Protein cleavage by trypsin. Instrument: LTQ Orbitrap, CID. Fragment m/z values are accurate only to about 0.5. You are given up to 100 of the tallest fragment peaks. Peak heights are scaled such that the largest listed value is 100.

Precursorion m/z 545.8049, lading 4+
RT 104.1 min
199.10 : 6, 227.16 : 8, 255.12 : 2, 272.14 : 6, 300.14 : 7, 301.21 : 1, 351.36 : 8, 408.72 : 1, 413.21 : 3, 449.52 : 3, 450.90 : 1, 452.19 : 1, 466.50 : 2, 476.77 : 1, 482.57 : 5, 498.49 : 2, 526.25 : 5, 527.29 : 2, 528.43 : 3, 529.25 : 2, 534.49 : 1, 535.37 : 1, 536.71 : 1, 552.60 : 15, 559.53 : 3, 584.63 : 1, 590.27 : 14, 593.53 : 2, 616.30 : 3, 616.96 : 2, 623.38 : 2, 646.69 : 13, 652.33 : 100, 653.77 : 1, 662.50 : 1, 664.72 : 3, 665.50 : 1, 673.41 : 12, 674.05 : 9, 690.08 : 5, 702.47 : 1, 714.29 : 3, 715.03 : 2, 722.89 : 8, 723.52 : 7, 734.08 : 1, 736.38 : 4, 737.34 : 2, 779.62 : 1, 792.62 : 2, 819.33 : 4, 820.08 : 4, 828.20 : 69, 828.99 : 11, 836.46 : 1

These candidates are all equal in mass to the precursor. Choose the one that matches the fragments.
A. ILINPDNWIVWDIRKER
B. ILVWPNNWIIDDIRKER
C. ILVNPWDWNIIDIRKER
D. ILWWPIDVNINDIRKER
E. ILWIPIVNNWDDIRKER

E - ILWIPIVNNWDDIRKER.

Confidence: 0.99
Labelled peaks: 673.41 y10^2+; 722.89 y11^2+; 828.20 y13^2+; 552.60 y13^3+; 590.27 y14^3+; 652.33 y15^3+; 227.16 b2; 413.21 b3; 526.25 b4; 623.38 b5; 736.38 b6; 199.10 a2; 527.29 b4 isotope; 737.34 b6 isotope